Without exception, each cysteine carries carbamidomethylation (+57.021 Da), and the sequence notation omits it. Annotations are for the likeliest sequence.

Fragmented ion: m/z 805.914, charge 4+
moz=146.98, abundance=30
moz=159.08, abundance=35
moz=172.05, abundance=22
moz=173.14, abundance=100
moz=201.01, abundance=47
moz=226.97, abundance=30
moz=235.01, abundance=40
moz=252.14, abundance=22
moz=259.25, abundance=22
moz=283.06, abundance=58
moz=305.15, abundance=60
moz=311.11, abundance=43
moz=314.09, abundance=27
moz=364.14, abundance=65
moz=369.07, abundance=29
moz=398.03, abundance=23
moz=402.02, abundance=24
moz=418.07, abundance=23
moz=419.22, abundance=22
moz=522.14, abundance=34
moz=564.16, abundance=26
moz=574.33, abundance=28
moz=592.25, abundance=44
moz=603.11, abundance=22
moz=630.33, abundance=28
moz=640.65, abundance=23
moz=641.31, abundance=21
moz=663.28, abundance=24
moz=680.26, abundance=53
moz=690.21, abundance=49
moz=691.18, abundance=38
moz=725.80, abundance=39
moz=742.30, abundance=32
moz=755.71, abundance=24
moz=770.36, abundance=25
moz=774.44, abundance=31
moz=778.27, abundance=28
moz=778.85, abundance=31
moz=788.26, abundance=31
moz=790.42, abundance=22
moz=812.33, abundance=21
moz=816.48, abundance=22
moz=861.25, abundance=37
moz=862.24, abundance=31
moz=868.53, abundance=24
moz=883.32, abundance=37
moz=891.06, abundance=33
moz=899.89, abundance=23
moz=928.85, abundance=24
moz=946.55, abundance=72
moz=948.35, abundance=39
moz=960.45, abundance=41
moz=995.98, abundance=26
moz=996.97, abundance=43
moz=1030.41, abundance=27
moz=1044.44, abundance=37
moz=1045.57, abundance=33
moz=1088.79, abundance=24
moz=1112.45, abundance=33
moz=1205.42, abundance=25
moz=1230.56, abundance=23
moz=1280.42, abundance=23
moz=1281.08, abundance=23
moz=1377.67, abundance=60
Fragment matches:
146.98 y1
305.15 y3
418.07 y4
259.25 y5^2
1044.44 y11
641.31 y13^2
1377.67 y14
946.55 y19^2
995.98 y20^2
201.01 b2
364.14 b3
1230.56 b10
1088.79 b19^2
1030.41 b18-H2O^2
173.14 a2
Peptide call: SIYFQPPSFYVSAQDLPHVENGGVAVLTGK
Match probability: 90%
PTMs: none
Explained intensity: 30%
Backbone bonds with an ion: 11 of 29
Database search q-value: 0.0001
Residues the ladder does not order: S1-I2, F4-Y10, S12-L16, H18-V19, E20-A25, T28-G29

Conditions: Cleaved with trypsin. Acquired with HCD fragmentation. The fragment scans are low resolution (about ±0.5 m/z).